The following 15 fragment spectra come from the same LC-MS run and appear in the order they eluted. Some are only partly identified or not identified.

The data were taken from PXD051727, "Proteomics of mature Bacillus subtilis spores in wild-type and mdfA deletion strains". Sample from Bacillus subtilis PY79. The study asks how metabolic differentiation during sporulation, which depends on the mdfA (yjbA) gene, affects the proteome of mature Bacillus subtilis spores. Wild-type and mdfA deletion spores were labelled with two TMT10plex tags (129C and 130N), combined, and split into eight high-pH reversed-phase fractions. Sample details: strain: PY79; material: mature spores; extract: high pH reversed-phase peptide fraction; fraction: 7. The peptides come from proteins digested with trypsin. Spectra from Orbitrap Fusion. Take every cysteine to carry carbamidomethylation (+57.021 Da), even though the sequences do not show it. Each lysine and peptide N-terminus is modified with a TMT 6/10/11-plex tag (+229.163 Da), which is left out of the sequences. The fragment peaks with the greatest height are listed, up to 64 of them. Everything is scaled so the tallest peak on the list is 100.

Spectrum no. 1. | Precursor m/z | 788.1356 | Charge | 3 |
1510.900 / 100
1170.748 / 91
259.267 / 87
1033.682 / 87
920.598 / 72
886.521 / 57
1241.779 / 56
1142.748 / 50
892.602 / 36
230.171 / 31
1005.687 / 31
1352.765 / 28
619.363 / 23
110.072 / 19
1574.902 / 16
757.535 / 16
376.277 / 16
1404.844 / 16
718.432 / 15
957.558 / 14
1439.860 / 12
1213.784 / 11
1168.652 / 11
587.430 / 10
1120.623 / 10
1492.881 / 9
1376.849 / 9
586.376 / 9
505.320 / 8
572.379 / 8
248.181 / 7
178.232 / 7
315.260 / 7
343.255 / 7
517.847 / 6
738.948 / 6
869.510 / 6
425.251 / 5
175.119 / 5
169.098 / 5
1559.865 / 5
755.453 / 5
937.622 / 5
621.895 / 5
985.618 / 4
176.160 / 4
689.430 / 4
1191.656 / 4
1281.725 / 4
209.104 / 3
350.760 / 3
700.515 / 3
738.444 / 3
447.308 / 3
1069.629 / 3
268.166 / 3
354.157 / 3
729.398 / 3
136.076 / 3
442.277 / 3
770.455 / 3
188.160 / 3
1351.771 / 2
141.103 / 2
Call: KIGYLHAYAPAVNEK via the M+1 peak (prob. 99%)
Calculated mass: 2360.3825 Da | Bonds covered: 13 of 14 | Source protein: Uncharacterized protein YfkD (yfkD, O34579)
Fragment ions: y1 +K = 376.277, y2 +E = 505.320, y3 +N = 619.363, y4 +V = 718.432, y6 +PA = 886.521, y7 +A = 957.558, y8 +Y = 1120.623, y9 +A = 1191.656, b1 +K = 587.430, b2 +I = 700.515, b2²⁺ = 350.760, b3 +G = 757.535, b4 +Y = 920.598, b5 +L = 1033.682, b6 +H = 1170.748, b7 +A = 1241.779, b8 +Y = 1404.844, b9²⁺ +A = 738.444, a4 = 892.602, a5 = 1005.687, a6 = 1142.748, a7 = 1213.784, a8 = 1376.849, internal-AP-CO = 141.103, internal-AP = 169.098, internal-HA = 209.104, internal-PAV = 268.166, immonium H = 110.072, immonium Y = 136.076, cleaved tag = 230.171, b9²⁺ M+1 = 738.948

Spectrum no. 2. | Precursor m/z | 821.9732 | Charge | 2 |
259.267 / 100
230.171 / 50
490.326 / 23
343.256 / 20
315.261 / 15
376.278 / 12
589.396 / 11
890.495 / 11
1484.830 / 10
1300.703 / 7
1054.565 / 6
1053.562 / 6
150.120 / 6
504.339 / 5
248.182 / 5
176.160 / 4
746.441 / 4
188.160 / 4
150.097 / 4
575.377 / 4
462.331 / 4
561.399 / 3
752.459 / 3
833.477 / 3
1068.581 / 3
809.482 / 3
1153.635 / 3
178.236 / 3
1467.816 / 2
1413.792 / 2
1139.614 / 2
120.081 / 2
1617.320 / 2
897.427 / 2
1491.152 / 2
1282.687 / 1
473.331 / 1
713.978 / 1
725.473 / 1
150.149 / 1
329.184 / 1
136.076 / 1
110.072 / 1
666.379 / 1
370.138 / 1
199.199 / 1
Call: IFVYGSGNAQK via the M+1 peak (prob. 99%)
Calculated mass: 1640.9292 Da | Bonds covered: 9 of 10 | Source protein: HTH-type transcriptional regulator GlvR (glvR, P54717)
Fragment ions: y1 +K = 376.278, y2 +Q = 504.339, y3 +A = 575.377, y5 +GN = 746.441, y6 +S = 833.477, y7 +G = 890.495, y8 +Y = 1053.562, b1 +I = 343.256, b2 +F = 490.326, b3 +V = 589.396, b4 +Y = 752.459, b5 +G = 809.482, a1 = 315.261, a2 = 462.331, a3 = 561.399, immonium F = 120.081, immonium Y = 136.076, cleaved tag = 230.171, y8 M+1 = 1054.565

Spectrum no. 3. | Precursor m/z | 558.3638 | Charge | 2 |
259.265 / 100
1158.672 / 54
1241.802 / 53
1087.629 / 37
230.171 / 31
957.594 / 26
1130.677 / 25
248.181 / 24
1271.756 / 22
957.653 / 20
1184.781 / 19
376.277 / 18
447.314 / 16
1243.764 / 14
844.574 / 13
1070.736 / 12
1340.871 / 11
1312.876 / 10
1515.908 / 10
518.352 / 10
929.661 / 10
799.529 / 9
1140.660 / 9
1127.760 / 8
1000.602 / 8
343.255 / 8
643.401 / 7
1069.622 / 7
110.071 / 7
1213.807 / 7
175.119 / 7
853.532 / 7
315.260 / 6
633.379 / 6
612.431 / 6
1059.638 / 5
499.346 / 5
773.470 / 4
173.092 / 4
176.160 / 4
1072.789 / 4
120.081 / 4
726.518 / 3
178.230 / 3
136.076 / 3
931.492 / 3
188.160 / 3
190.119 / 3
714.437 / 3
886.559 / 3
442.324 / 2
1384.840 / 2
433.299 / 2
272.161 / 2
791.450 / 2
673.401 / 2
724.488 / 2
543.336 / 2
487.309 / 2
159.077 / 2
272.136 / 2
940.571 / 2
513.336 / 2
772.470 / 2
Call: LVGIITNR via the M+1 peak (prob. 75%)
Fragment ions: y1 +R = 175.119, y6 = 673.401, y7 +V = 772.470, b1 +L = 343.255, b2 +V = 442.324, b3 +G = 499.346, b4 +I = 612.431, y2-NH3 = 272.136, a1 = 315.260, cleaved tag = 230.171, y7 M+1 = 773.470

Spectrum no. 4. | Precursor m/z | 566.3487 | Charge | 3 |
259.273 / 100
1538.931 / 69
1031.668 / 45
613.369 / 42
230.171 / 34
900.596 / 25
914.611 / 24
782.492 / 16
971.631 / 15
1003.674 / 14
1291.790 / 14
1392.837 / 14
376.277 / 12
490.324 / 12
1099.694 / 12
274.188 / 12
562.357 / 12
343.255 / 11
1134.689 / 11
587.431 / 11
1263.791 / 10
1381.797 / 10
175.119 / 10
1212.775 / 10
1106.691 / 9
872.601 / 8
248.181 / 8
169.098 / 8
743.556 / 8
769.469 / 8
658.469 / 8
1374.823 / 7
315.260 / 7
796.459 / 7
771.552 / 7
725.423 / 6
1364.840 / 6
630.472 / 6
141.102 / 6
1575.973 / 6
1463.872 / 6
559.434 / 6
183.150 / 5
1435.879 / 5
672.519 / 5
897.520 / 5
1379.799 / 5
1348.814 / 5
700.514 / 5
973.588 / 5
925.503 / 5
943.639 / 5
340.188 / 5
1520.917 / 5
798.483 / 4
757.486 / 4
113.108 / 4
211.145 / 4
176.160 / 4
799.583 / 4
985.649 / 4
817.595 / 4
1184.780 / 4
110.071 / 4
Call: KALEAYWK via the M+1 peak (prob. 99%)
Calculated mass: 1695.0328 Da | Bonds covered: 7 of 7 | Source protein: 5-methyltetrahydropteroyltriglutamate--homocysteine methyltransferase (metE, P80877)
Fragment ions: y1 +K = 376.277, y2 +W = 562.357, y3 +Y = 725.423, y4 +A = 796.459, y5 +E = 925.503, b1 +K = 587.431, b2 +A = 658.469, b3 +L = 771.552, b4 +E = 900.596, b5 +A = 971.631, b6 +Y = 1134.689, a1 = 559.434, a2 = 630.472, a3 = 743.556, a4 = 872.601, a5 = 943.639, cleaved tag = 230.171

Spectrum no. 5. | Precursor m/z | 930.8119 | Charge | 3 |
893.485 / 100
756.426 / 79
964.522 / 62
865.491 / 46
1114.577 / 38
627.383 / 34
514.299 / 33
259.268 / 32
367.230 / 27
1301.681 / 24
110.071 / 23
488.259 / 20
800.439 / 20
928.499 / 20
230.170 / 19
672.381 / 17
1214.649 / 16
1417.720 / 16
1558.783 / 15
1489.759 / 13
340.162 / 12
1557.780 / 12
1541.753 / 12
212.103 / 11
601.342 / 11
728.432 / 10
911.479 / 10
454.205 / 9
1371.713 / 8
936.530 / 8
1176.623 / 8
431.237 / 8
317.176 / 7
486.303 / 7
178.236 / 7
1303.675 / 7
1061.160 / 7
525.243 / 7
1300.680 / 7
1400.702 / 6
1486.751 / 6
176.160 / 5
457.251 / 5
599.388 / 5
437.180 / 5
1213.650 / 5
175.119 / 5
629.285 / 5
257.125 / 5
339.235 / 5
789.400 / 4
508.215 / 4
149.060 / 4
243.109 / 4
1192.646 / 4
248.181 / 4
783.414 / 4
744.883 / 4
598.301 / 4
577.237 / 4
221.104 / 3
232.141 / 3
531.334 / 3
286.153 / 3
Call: HFLEHAPNQNASVWQQALGGAAGR via the M+2 peak (prob. 98%)
Calculated mass: 2787.4156 Da | Bonds covered: 19 of 23 | Source protein: Uncharacterized FAD-linked oxidoreductase YgaK (ygaK, Q796Y5)
Fragment ions: y1 +R = 175.119, y2 +G = 232.141, y5 +GAA = 431.237, y6 +G = 488.259, y7 +L = 601.342, y8 +A = 672.381, y9 +Q = 800.439, y10 +Q = 928.499, y11 +W = 1114.577, y12 +V = 1213.650, y13 +S = 1300.680, y14 +A = 1371.713, b1 +H = 367.230, b2 +F = 514.299, b3 +L = 627.383, b4 +E = 756.426, b5 +H = 893.485, b6 +A = 964.522, b9 +PNQ = 1303.675, b10 +N = 1417.720, b11²⁺ +A = 744.883, y3-NH3 = 286.153, y9-NH3 = 783.414, y10-NH3 = 911.479, b10-NH3 = 1400.702, b12-H2O = 1557.780, a1 = 339.235, a2 = 486.303, a3 = 599.388, a4 = 728.432, a5 = 865.491, a6 = 936.530, internal-PN = 212.103, internal-NQ = 243.109, internal-QQ = 257.125, internal-PNQ = 340.162, internal-PNQN = 454.205, internal-PNQNA = 525.243, immonium H = 110.071, cleaved tag = 230.170, y12 M+1 = 1214.649, y13 M+1 = 1301.681, b12-H2O M+1 = 1558.783

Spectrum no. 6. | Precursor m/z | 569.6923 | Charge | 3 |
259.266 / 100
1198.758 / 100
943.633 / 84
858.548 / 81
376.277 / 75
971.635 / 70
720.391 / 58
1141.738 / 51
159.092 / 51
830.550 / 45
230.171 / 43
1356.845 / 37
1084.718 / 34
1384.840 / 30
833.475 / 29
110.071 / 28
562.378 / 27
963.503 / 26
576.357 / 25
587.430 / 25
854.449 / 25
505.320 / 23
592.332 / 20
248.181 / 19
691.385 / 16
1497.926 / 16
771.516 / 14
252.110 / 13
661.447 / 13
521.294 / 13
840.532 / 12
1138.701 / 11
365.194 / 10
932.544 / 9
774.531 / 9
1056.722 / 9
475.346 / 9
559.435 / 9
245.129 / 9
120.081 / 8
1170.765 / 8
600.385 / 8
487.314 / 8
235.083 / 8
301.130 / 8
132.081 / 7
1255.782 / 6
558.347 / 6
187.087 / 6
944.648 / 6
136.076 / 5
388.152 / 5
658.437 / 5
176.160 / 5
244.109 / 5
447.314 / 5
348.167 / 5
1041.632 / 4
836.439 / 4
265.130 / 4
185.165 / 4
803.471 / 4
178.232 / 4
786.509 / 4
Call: GAYAQLVLVSVK via the M+1 peak (prob. 99%)
Calculated mass: 1705.0544 Da | Bonds covered: 9 of 11 | Source protein: Uncharacterized peptidase YuxL (yuxL, P39839)
Fragment ions: y1 +K = 376.277, y2 +V = 475.346, y3 +S = 562.378, y4 +V = 661.447, y5 +L = 774.531, b3 +GAY = 521.294, b4 +A = 592.332, b5 +Q = 720.391, b6 +L = 833.475, b7 +V = 932.544, immonium Y = 136.076, cleaved tag = 230.171

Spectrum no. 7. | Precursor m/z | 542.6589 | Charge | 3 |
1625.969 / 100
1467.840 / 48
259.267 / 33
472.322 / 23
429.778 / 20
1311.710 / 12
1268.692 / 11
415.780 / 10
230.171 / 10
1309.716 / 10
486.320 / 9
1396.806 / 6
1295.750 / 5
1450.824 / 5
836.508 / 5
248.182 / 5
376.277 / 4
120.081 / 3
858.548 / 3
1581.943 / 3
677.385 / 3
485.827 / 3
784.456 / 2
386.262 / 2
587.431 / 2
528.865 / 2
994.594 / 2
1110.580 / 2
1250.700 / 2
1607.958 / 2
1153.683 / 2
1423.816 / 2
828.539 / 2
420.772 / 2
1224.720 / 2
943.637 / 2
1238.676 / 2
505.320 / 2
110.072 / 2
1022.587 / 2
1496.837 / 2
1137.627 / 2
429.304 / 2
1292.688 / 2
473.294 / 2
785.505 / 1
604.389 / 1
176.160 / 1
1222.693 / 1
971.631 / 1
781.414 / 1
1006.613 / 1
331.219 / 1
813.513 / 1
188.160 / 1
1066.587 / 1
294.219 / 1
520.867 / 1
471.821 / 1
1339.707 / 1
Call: unidentified

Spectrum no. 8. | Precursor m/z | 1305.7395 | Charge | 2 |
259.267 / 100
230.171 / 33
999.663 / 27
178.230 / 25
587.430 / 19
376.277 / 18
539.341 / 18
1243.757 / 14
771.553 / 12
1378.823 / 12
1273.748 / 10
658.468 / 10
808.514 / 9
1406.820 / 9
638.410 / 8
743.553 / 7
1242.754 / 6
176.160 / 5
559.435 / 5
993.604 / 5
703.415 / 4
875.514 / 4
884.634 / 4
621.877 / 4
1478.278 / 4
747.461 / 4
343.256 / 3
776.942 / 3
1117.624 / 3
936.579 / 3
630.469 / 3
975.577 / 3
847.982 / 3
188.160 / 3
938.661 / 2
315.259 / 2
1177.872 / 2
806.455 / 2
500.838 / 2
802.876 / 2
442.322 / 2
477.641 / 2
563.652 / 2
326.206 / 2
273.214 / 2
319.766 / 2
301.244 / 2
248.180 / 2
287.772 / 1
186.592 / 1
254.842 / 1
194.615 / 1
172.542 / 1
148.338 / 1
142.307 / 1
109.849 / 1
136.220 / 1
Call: KALLDENYFGTM[+15.9949]LVYK via the M+2 peak (prob. 99%)
Calculated mass: 2607.4591 Da | Bonds covered: 11 of 15 | Source protein: Phosphate acetyltransferase (pta, P39646)
Fragment ions: y1 +K = 376.277, y2 +Y = 539.341, y3 +V = 638.410, b1 +K = 587.430, b2 +A = 658.468, b3 +L = 771.553, b4 +L = 884.634, b5 +D = 999.663, b7 +EN = 1242.754, b8²⁺ +Y = 703.415, b9²⁺ +F = 776.942, a1 = 559.435, a2 = 630.469, a3 = 743.553, cleaved tag = 230.171, b7 M+1 = 1243.757

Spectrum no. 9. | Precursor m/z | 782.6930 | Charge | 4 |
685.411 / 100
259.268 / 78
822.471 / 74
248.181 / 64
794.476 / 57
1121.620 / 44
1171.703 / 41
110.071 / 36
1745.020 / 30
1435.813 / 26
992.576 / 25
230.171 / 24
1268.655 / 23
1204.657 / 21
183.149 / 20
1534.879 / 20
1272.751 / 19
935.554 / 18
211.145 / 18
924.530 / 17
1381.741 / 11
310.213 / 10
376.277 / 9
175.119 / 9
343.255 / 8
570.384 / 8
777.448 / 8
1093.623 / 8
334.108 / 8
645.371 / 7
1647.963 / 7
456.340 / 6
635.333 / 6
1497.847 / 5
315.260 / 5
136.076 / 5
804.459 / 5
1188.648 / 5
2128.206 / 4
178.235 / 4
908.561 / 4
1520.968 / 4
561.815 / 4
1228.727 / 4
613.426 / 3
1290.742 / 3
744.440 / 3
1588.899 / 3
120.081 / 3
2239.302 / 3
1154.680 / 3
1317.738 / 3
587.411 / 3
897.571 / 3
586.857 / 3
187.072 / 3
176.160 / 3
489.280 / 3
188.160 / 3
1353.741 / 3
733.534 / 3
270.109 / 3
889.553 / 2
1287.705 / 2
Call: LLNDHLGEM[+15.9949]LPIVYTPTVGTAIKR via the M+2 peak (prob. 90%)
Calculated mass: 3124.7724 Da | Bonds covered: 11 of 23
Fragment ions: y1 +R = 175.119, b1 +L = 343.255, b2 +L = 456.340, b3 +N = 570.384, b4 +D = 685.411, b5 +H = 822.471, b6 +L = 935.554, b7 +G = 992.576, b8 +E = 1121.620, b9 +M[+15.9949] = 1268.655, b10 +L = 1381.741, b5-H2O = 804.459, b9-CH4SO = 1204.657, b10-CH4SO = 1317.738, a1 = 315.260, a5 = 794.476, a8 = 1093.623, a10 = 1353.741, internal-LP-CO = 183.149, internal-GE = 187.072, internal-LP = 211.145, internal-PIV = 310.213, internal-GEM[+15.9949] = 334.108, immonium H = 110.071, immonium Y = 136.076, cleaved tag = 230.171

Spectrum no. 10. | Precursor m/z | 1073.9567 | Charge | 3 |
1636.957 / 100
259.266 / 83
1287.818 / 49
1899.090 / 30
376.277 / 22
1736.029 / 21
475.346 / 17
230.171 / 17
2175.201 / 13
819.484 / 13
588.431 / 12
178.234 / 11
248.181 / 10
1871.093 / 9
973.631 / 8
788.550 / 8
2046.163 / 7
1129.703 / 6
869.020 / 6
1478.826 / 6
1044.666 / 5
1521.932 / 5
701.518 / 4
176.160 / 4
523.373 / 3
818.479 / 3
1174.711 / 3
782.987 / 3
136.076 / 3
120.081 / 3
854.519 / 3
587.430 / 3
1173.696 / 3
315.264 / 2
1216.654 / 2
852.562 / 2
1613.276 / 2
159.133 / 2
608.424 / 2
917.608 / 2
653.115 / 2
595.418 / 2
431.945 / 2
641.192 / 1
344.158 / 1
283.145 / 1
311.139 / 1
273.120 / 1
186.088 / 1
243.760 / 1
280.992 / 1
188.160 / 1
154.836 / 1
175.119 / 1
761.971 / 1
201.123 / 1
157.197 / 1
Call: KKEVDFSDVYFEAGQSLLVK via the M+1 peak (prob. 99%)
Calculated mass: 3217.8410 Da | Bonds covered: 14 of 19 | Source protein: ABC transporter glutamine-binding protein GlnH (glnH, O34563)
Fragment ions: y1 +K = 376.277, y2 +V = 475.346, y3 +L = 588.431, y4 +L = 701.518, y5 +S = 788.550, y7 +GQ = 973.631, y8 +A = 1044.666, b1 +K = 587.430, b5 = 1287.818, b7 +FS = 1521.932, b8 +D = 1636.957, b9 +V = 1736.029, b10 +Y = 1899.090, b11 +F = 2046.163, b12 +E = 2175.201, a10 = 1871.093, internal-GQ = 186.088, internal-SL = 201.123, internal-GQS = 273.120, internal-YF-CO = 283.145, internal-YF = 311.139, internal-AGQS = 344.158, immonium F = 120.081, immonium Y = 136.076, cleaved tag = 230.171

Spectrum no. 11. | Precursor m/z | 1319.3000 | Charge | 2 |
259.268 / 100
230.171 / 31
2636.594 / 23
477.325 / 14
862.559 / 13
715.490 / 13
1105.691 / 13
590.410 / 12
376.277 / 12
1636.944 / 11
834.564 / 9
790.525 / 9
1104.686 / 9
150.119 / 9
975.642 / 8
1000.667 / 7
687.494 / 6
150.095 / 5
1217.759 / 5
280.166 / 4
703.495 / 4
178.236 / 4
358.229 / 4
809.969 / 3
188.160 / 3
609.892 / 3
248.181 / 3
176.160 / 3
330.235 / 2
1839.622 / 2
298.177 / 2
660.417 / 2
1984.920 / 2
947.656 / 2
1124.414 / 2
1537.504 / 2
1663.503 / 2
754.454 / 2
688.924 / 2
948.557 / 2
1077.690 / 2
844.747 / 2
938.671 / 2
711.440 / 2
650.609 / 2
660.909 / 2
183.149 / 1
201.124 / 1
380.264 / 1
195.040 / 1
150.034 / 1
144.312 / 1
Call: QKFIELTTSEPISILTK via the M+2 peak (prob. 99%)
Calculated mass: 2634.5816 Da | Bonds covered: 12 of 16 | Source protein: D-alanyl-D-alanine carboxypeptidase DacF (dacF, P38422)
Fragment ions: y1 +K = 376.277, y2 +T = 477.325, y3 +L = 590.410, y4 +I = 703.495, y5 +S = 790.525, y7 +PI = 1000.667, b1 +Q = 358.229, b2 +K = 715.490, b3 +F = 862.559, b4 +I = 975.642, b5 +E = 1104.686, b6 +L = 1217.759, b10-NH3²⁺ = 809.969, a1 = 330.235, a2 = 687.494, a3 = 834.564, internal-PIS-H2O = 280.166, internal-PIS = 298.177, cleaved tag = 230.171, b5 M+1 = 1105.691

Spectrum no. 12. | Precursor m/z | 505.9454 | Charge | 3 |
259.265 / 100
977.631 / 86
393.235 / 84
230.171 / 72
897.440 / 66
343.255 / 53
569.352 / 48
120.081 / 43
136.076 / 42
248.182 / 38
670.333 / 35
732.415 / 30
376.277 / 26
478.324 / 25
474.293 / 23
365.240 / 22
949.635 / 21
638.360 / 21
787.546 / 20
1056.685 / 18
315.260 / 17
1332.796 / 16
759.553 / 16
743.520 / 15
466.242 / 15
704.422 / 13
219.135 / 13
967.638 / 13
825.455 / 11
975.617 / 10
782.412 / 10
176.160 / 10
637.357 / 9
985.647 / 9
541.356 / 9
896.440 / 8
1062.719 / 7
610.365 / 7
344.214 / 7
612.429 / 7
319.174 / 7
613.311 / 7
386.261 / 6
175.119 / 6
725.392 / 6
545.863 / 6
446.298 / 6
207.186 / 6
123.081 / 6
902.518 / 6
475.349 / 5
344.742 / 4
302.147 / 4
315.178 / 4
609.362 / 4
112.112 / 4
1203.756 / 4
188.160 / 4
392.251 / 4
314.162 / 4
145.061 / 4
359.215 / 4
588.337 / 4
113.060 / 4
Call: LPEYLGFFSGR via the M+1 peak (prob. 99%)
Calculated mass: 1513.8132 Da | Bonds covered: 8 of 10 | Source protein: PTS system N-acetylglucosamine-specific EIICB component (nagP, O34521)
Fragment ions: y1 +R = 175.119, y3 +SG = 319.174, y4 +F = 466.242, y5 +F = 613.311, y6 +G = 670.333, b1 +L = 343.255, b3 +PE = 569.352, b4 +Y = 732.415, b6 +LG = 902.518, y3-NH3 = 302.147, a1 = 315.260, a3 = 541.356, a4 = 704.422, immonium F = 120.081, immonium Y = 136.076, cleaved tag = 230.171

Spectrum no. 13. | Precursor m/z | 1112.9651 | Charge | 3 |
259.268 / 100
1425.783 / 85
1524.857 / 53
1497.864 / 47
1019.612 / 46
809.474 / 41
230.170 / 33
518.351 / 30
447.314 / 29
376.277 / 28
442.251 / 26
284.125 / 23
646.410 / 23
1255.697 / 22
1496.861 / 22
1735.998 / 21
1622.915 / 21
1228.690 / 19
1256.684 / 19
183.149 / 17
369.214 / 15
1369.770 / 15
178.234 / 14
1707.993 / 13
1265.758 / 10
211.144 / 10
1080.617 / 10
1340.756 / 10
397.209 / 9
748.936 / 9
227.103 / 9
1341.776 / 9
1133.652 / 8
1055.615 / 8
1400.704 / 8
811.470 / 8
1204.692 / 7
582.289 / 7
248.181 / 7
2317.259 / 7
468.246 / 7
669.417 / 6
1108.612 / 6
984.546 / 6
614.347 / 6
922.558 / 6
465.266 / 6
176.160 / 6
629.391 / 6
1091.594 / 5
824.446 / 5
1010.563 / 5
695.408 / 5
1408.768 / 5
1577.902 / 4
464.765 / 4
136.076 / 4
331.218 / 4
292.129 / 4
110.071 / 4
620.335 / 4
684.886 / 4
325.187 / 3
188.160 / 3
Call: PDIRPHYFIGVPIPEGIANPIYQAAK via the M+2 peak (prob. 99%)
Calculated mass: 3333.8643 Da | Bonds covered: 14 of 25 | Source protein: RNA 2',3'-cyclic phosphodiesterase (ytlP, O34570)
Fragment ions: y1 +K = 376.277, y2 +A = 447.314, y3 +A = 518.351, y4 +Q = 646.410, y5 +Y = 809.474, y6 +I = 922.558, y7 +P = 1019.612, y8 +N = 1133.652, y9 +A = 1204.692, b2 +PD = 442.251, b7 = 1108.612, b9²⁺ +FI = 684.886, b10 +G = 1425.783, b11 +V = 1524.857, b6-NH3²⁺ = 464.765, b7-NH3 = 1091.594, b10-NH3 = 1408.768, a7 = 1080.617, a11 = 1496.861, internal-PI-CO = 183.149, internal-PI = 211.144, internal-PE = 227.103, internal-PEG = 284.125, internal-YQ = 292.129, internal-NPI = 325.187, internal-IPEG = 397.209, internal-PEGIA = 468.246, internal-PEGIAN = 582.289, immonium H = 110.071, immonium Y = 136.076, cleaved tag = 230.170, b6-NH3²⁺ M+1 = 465.266, a11 M+1 = 1497.864

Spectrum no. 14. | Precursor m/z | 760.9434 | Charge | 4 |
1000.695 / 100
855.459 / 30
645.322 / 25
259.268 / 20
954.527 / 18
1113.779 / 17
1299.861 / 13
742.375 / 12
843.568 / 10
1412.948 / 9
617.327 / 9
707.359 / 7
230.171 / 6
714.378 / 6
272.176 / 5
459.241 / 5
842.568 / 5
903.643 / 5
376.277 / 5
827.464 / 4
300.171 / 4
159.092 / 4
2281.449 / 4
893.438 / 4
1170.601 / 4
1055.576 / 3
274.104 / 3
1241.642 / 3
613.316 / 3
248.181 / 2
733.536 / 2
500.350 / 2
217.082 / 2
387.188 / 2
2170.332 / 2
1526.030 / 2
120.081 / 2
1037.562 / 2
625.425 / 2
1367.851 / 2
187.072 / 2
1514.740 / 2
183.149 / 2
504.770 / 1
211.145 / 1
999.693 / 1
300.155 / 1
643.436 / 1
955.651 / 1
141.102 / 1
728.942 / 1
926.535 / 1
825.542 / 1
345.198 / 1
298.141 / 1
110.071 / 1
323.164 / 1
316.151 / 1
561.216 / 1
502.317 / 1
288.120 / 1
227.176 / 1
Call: DNWPIVTDASGEIIWIPGLKK via the M+1 peak (prob. 99%)
Calculated mass: 3038.7413 Da | Bonds covered: 17 of 20 | Source protein: tRNA(Ile)-lysidine synthase (tilS, P37563)
Fragment ions: y1 +K = 376.277, y2 +K = 733.536, y4 +GL = 903.643, y5 +P = 1000.695, y6 +I = 1113.779, y7 +W = 1299.861, y8 +I = 1412.948, y9 +I = 1526.030, b1 +D = 345.198, b2 +N = 459.241, b3 +W = 645.322, b4 +P = 742.375, b5 +I = 855.459, b6 +V = 954.527, b7 +T = 1055.576, b8 +D = 1170.601, b9 +A = 1241.642, b12 +SGE = 1514.740, b7-H2O = 1037.562, a3 = 617.327, a4 = 714.378, a5 = 827.464, a6 = 926.535, internal-PI-CO = 183.149, internal-DA = 187.072, internal-PI = 211.145, internal-TD = 217.082, internal-II = 227.176, internal-IW-CO = 272.176, internal-DAS = 274.104, internal-TDA = 288.120, internal-VTD-H2O = 298.141, internal-GEI = 300.155, internal-IW = 300.171, internal-VTD = 316.151, internal-VTDA = 387.188, internal-PGLK = 625.425, immonium W = 159.092, cleaved tag = 230.171

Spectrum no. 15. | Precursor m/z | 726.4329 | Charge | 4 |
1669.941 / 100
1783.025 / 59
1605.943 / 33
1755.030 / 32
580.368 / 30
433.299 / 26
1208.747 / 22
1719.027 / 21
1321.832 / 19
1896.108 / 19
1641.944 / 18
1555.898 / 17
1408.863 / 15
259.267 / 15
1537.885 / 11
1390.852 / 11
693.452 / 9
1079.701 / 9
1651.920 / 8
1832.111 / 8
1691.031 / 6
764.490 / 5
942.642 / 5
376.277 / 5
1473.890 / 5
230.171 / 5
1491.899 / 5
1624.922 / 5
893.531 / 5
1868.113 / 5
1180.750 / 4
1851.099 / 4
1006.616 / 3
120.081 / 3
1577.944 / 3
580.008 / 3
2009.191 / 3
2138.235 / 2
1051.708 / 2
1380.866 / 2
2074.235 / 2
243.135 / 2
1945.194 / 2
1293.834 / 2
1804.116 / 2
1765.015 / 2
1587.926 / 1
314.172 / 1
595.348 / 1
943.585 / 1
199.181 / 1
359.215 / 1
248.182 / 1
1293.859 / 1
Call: ELLKHELSM[+15.9949]NLLLEALFGK via the M+1 peak (prob. 99%)
Calculated mass: 2900.7018 Da | Bonds covered: 16 of 18 | Source protein: Uncharacterized zinc protease YmfH (ymfH, O31766)
Fragment ions: y1 +K = 376.277, y2 +G = 433.299, y3 +F = 580.368, y4 +L = 693.452, y5 +A = 764.490, y6 +E = 893.531, y7 +L = 1006.616, b1 +E = 359.215, b4 +LLK = 942.642, b5 +H = 1079.701, b6 +E = 1208.747, b7 +L = 1321.832, b8 +S = 1408.863, b9 +M[+15.9949] = 1555.898, b10 +N = 1669.941, b11 +L = 1783.025, b12 +L = 1896.108, b13 +L = 2009.191, b14 +E = 2138.235, b8-H2O = 1390.852, b9-CH4SO = 1491.899, b9-H2O = 1537.885, b10-CH4SO = 1605.943, b10-H2O = 1651.920, b11-CH4SO = 1719.027, b11-H2O = 1765.015, b12-CH4SO = 1832.111, b13-CH4SO = 1945.194, b14-CH4SO = 2074.235, a5 = 1051.708, a6 = 1180.750, a7 = 1293.834, a8 = 1380.866, a10 = 1641.944, a11 = 1755.030, a12 = 1868.113, internal-EL = 243.135, internal-LEA = 314.172, immonium F = 120.081, cleaved tag = 230.171